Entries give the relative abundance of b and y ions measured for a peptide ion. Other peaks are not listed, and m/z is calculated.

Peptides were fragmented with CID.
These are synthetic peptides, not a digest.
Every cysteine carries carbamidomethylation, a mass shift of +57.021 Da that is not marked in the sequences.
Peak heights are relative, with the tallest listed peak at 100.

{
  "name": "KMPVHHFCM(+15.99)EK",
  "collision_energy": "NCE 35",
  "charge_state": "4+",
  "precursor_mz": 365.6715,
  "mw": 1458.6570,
  "mass_to_charge": [138.581, 147.113, 179.101, 198.446, 212.099, 244.132, 260.143, 276.155, 289.788, 292.114, 293.155, 297.165, 335.474, 357.195, 368.497, 395.510, 400.848, 423.191, 434.178, 438.524, 439.229, 444.528, 456.264, 502.707, 519.244, 552.242, 583.221, 593.323, 600.768, 666.288, 730.290, 730.382, 867.349],
  "intensity": [1, 7, 1, 1, 1, 2, 2, 4, 1, 2, 9, 1, 11, 100, 1, 2, 32, 33, 13, 15, 24, 72, 1, 56, 6, 5, 14, 6, 29, 1, 3, 3, 1],
  "label": ["y2 2+", "y1", "b3 2+", "b5 3+", "y3 2+", "b6 3+", "b2", "y2", "y6 3+", "y4 2+", "b7 3+", "b5 2+", "y7 3+", "b3", "y8 3+", "b9 3+", "y9 3+", "y3", "y6 2+", "b10 3+", "b7 2+", "y10 3+", "b4", "y7 2+", "b8 2+", "y8 2+", "y4", "b5", "y9 2+", "y10 2+", "y5", "b6", "y6"]
}

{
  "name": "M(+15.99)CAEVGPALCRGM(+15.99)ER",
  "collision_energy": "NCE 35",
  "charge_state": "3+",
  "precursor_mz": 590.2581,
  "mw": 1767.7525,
  "mass_to_charge": [175.119, 226.102, 304.162, 308.073, 332.663, 379.110, 412.679, 451.197, 469.221, 504.739, 508.153, 508.218, 553.266, 581.776, 607.221, 631.278, 631.311, 664.243, 664.320, 695.832, 731.350, 733.306, 761.296, 797.828, 811.366, 832.333, 937.434, 945.417, 1008.471, 1105.448, 1105.524, 1261.549, 1261.614],
  "intensity": [1, 1, 1, 14, 1, 9, 2, 1, 1, 2, 9, 9, 15, 47, 5, 48, 48, 8, 8, 72, 100, 2, 1, 1, 18, 2, 1, 1, 1, 1, 1, 1, 1],
  "label": ["y1", "y3 2+", "y2", "b2", "y5 2+", "b3", "y6 2+", "y3", "y7 2+", "y8 2+", "b4", "y4", "y9 2+", "y10 2+", "b5", "b11 2+", "y11 2+", "b6", "y5", "y12 2+", "y13 2+", "b13 2+", "b7", "b14 2+", "y14 2+", "b8", "y7", "b9", "y8", "b10", "y9", "b11", "y11"]
}

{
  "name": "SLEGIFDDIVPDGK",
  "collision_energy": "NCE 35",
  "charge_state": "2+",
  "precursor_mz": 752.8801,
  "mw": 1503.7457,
  "mass_to_charge": [319.161, 330.166, 372.200, 387.187, 416.214, 500.271, 503.248, 515.282, 588.301, 628.366, 647.340, 652.822, 709.364, 743.393, 762.367, 858.420, 877.394, 990.478, 1005.489, 1089.546, 1118.573, 1175.594, 1186.599, 1301.626, 1304.637, 1358.647],
  "intensity": [2, 1, 1, 5, 54, 7, 2, 11, 5, 5, 6, 16, 20, 100, 6, 9, 5, 11, 33, 47, 4, 7, 2, 2, 2, 3],
  "label": ["y3", "b3", "y7 2+", "b4", "y4", "b5", "y9 2+", "y5", "y11 2+", "y6", "b6", "y12 2+", "y13 2+", "y7", "b7", "y8", "b8", "b9", "y9", "b10", "y10", "y11", "b11", "b12", "y12", "b13"]
}

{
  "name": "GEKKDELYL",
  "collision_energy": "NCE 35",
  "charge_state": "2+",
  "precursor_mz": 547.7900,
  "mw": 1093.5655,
  "mass_to_charge": [279.648, 295.165, 315.166, 344.169, 400.711, 408.249, 443.261, 482.243, 519.279, 537.292, 558.288, 652.319, 687.331, 780.414, 800.415, 908.509, 963.478, 1037.551],
  "intensity": [1, 32, 1, 1, 3, 3, 5, 100, 1, 1, 7, 1, 14, 11, 49, 6, 12, 1],
  "label": ["b5 2+", "y2", "b3", "b6 2+", "b7 2+", "y3", "b4", "b8 2+", "y8 2+", "y4", "b5", "y5", "b6", "y6", "b7", "y7", "b8", "y8"]
}

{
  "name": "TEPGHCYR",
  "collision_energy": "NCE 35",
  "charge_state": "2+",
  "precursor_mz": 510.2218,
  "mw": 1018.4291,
  "mass_to_charge": [175.119, 231.098, 318.140, 328.150, 338.182, 346.650, 385.172, 395.177, 498.213, 635.272, 789.346, 845.325, 918.389],
  "intensity": [4, 4, 10, 1, 1, 1, 1, 100, 22, 4, 20, 1, 1],
  "label": ["y1", "b2", "y4 2+", "b3", "y2", "y5 2+", "b4", "y6 2+", "y3", "y4", "y6", "b7", "y7"]
}

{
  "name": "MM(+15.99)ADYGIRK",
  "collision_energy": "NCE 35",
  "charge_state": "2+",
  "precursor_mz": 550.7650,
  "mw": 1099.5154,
  "mass_to_charge": [237.163, 279.083, 303.214, 318.695, 350.120, 376.208, 411.727, 416.298, 465.147, 473.319, 477.712, 485.245, 628.211, 636.383, 685.232, 751.410, 798.316, 822.447, 954.417, 969.482],
  "intensity": [1, 19, 8, 2, 9, 1, 8, 3, 69, 19, 6, 50, 4, 100, 3, 22, 6, 82, 11, 5],
  "label": ["y4 2+", "b2", "y2", "y5 2+", "b3", "y6 2+", "y7 2+", "y3", "b4", "y4", "b8 2+", "y8 2+", "b5", "y5", "b6", "y6", "b7", "y7", "b8", "y8"]
}

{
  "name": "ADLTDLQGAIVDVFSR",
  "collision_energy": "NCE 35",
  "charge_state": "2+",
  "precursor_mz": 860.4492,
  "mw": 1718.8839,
  "mass_to_charge": [262.151, 300.155, 401.203, 409.219, 482.267, 508.288, 516.230, 546.296, 623.315, 629.314, 660.351, 710.875, 722.383, 757.373, 814.394, 835.467, 885.431, 906.504, 963.526, 998.515, 1091.584, 1097.584, 1204.668, 1212.611, 1311.679, 1319.695, 1420.743, 1458.747, 1533.827, 1545.780],
  "intensity": [3, 2, 6, 26, 1, 16, 6, 61, 54, 23, 1, 4, 65, 36, 9, 50, 22, 16, 100, 32, 48, 27, 16, 8, 15, 11, 2, 7, 1, 3],
  "label": ["y2", "b3", "b4", "y3", "y9 2+", "y4", "b5", "y10 2+", "y5", "b6", "y12 2+", "y13 2+", "y6", "b7", "b8", "y7", "b9", "y8", "y9", "b10", "y10", "b11", "y11", "b12", "b13", "y12", "y13", "b14", "y14", "b15"]
}

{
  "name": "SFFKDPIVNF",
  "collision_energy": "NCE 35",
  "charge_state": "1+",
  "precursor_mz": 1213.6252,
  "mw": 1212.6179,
  "mass_to_charge": [379.198, 382.176, 492.282, 510.271, 589.334, 625.298, 704.361, 722.351, 832.456, 835.435, 934.503, 979.525, 1048.546, 1126.593],
  "intensity": [2, 3, 1, 6, 31, 47, 10, 4, 10, 27, 100, 13, 40, 1],
  "label": ["y3", "b3", "y4", "b4", "y5", "b5", "y6", "b6", "y7", "b7", "b8", "y8", "b9", "y9"]
}

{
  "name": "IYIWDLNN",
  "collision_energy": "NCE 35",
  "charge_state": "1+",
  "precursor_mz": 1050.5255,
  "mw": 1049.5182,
  "mass_to_charge": [360.188, 390.239, 475.215, 576.318, 661.294, 691.345, 774.378, 804.429, 918.472],
  "intensity": [1, 16, 6, 29, 37, 88, 20, 100, 65],
  "label": ["y3", "b3", "y4", "b4", "y5", "b5", "y6", "b6", "b7"]
}

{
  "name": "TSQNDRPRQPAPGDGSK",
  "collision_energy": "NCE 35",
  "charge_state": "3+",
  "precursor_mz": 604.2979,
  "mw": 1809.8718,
  "mass_to_charge": [189.087, 234.145, 280.637, 291.166, 316.156, 317.146, 364.682, 400.188, 406.193, 431.188, 463.215, 478.239, 542.268, 546.215, 555.289, 560.267, 590.794, 626.313, 631.305, 633.339, 674.839, 690.853, 702.317, 703.350, 728.357, 747.874, 760.864, 789.374, 799.369, 811.903, 832.890, 855.419, 856.416, 955.470, 1012.517, 1083.529, 1109.570, 1180.582, 1251.619],
  "intensity": [1, 1, 1, 15, 1, 1, 1, 1, 1, 1, 1, 5, 7, 10, 7, 8, 1, 8, 1, 29, 1, 1, 4, 5, 4, 1, 100, 14, 1, 2, 21, 1, 1, 1, 1, 1, 1, 1, 1],
  "label": ["b2", "y2", "y6 2+", "y3", "y7 2+", "b3", "y8 2+", "b7 2+", "y4", "b4", "y5", "b8 2+", "b9 2+", "b5", "y11 2+", "y6", "b10 2+", "b11 2+", "y7", "y12 2+", "b12 2+", "y13 2+", "b6", "b13 2+", "y8", "y14 2+", "b14 2+", "b15 2+", "b7", "y15 2+", "b16 2+", "y16 2+", "y9", "b8", "y10", "b9", "y11", "b10", "b11"]
}

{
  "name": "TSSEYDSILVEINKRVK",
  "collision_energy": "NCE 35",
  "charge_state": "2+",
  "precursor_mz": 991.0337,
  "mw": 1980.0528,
  "mass_to_charge": [402.282, 405.162, 493.311, 530.377, 549.853, 568.225, 606.395, 644.420, 649.911, 683.252, 707.425, 757.504, 770.284, 788.956, 790.396, 853.478, 868.447, 883.368, 886.547, 896.994, 917.981, 940.510, 985.615, 996.452, 1095.520, 1098.699, 1211.783, 1224.563, 1298.815, 1337.647, 1413.842, 1451.690, 1576.906, 1579.785, 1705.948, 1735.886, 1792.980, 1834.954],
  "intensity": [10, 3, 1, 9, 6, 3, 1, 32, 24, 15, 7, 54, 6, 28, 5, 13, 37, 11, 99, 25, 45, 13, 8, 6, 7, 100, 22, 7, 63, 3, 24, 1, 10, 1, 1, 1, 1, 1],
  "label": ["y3", "b4", "y8 2+", "y4", "y9 2+", "b5", "y10 2+", "y5", "y11 2+", "b6", "y12 2+", "y6", "b7", "y13 2+", "b14 2+", "y14 2+", "b15 2+", "b8", "y7", "y15 2+", "b16 2+", "y16 2+", "y8", "b9", "b10", "y9", "y10", "b11", "y11", "b12", "y12", "b13", "y13", "b14", "y14", "b15", "y15", "b16"]
}

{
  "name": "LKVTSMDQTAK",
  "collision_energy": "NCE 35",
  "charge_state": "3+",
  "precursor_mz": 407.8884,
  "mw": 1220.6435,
  "mass_to_charge": [147.113, 160.102, 171.131, 218.150, 221.655, 224.132, 242.186, 265.171, 281.645, 319.198, 330.691, 341.255, 347.165, 388.205, 390.681, 441.205, 442.302, 447.256, 452.234, 490.740, 529.334, 538.276, 554.787, 562.283, 660.375, 693.324, 775.402, 780.356],
  "intensity": [7, 1, 2, 9, 1, 2, 15, 13, 6, 12, 19, 10, 20, 20, 36, 4, 19, 16, 6, 15, 14, 11, 28, 100, 8, 5, 1, 4],
  "label": ["y1", "y3 2+", "b3 2+", "y2", "b4 2+", "y4 2+", "b2", "b5 2+", "y5 2+", "y3", "b6 2+", "b3", "y6 2+", "b7 2+", "y7 2+", "y8 2+", "b4", "y4", "b8 2+", "y9 2+", "b5", "b10 2+", "y10 2+", "y5", "b6", "y6", "b7", "y7"]
}

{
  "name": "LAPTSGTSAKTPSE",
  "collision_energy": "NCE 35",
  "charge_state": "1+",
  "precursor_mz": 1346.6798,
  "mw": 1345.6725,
  "mass_to_charge": [383.229, 433.193, 470.261, 527.282, 561.288, 628.330, 632.325, 715.362, 719.357, 786.399, 820.405, 877.426, 914.494, 964.458, 1015.542, 1065.506, 1112.595, 1162.559, 1199.627, 1233.596],
  "intensity": [1, 1, 1, 1, 4, 2, 2, 2, 2, 10, 1, 2, 16, 3, 100, 1, 2, 44, 5, 2],
  "label": ["b4", "y4", "b5", "b6", "y5", "b7", "y6", "b8", "y7", "b9", "y8", "y9", "b10", "y10", "b11", "y11", "b12", "y12", "b13", "y13"]
}

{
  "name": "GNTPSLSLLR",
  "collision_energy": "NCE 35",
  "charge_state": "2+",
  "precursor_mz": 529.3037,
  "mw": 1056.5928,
  "mass_to_charge": [172.072, 175.119, 273.119, 288.203, 301.205, 344.721, 370.172, 393.248, 401.287, 443.771, 457.204, 488.319, 500.793, 570.288, 601.403, 657.320, 688.435, 770.404, 785.488, 883.488, 886.536, 1000.579],
  "intensity": [5, 2, 27, 6, 1, 1, 1, 22, 6, 23, 1, 12, 3, 3, 3, 2, 5, 3, 100, 4, 8, 1],
  "label": ["b2", "y1", "b3", "y2", "y5 2+", "y6 2+", "b4", "y7 2+", "y3", "y8 2+", "b5", "y4", "y9 2+", "b6", "y5", "b7", "y6", "b8", "y7", "b9", "y8", "y9"]
}